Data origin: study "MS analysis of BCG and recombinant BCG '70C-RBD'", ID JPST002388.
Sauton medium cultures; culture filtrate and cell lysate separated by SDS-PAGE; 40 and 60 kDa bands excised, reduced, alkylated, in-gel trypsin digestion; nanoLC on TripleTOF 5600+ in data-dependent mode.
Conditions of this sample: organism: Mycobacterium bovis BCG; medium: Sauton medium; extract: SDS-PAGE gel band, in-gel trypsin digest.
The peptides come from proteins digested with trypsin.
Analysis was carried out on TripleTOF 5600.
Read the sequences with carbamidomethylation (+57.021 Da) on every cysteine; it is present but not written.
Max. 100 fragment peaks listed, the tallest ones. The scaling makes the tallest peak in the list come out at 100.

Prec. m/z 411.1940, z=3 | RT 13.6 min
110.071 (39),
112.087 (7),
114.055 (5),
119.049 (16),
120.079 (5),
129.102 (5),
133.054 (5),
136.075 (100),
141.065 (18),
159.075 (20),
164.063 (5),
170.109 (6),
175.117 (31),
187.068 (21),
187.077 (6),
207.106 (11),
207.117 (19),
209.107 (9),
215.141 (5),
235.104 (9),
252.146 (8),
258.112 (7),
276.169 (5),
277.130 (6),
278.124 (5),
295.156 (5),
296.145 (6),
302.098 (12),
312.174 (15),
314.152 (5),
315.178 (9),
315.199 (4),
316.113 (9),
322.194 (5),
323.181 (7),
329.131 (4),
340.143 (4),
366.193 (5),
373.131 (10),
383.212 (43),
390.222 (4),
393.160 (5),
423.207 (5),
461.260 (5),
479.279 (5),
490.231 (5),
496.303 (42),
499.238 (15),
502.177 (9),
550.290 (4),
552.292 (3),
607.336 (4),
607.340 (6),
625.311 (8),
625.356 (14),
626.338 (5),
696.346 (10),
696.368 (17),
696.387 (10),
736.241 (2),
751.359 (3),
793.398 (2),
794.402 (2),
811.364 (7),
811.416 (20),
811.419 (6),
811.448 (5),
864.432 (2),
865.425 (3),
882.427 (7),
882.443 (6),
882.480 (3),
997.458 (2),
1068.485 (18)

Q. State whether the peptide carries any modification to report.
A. No reportable modification.

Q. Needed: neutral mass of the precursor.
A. 1230.560 Da, calculated as (m/z − 1.00728) × 3.

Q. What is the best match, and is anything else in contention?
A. {"YADADAELAHR": "99%"}

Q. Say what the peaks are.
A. imm. H (110.07) | imm. R-NH3 (112.09) | imm. Y (136.08) | y1 (175.12) | b2 (235.10) | y2-NH3 (295.16) | DAD internal (302.10) | y2 (312.17) | DAE internal (316.11) | y3-NH3 (366.19) | ADAD internal (373.13) | y3 (383.21) | y4-NH3 (479.28) | y9-H2O²⁺ (490.23) | y4 (496.30) | y9²⁺ (499.24) | y5-H2O (607.34) | y6 (696.39) | y7-H2O (793.40) | y7-H2O iso1 (794.40) | y7 (811.42) | y8-H2O (864.43) | y8-NH3 (865.43) | y8 (882.44) | y9 (997.46)

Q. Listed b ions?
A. b2.

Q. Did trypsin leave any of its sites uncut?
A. Missed cleavages: none.

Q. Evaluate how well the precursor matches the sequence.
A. Computed m/z 411.1949, giving -2.2 ppm error.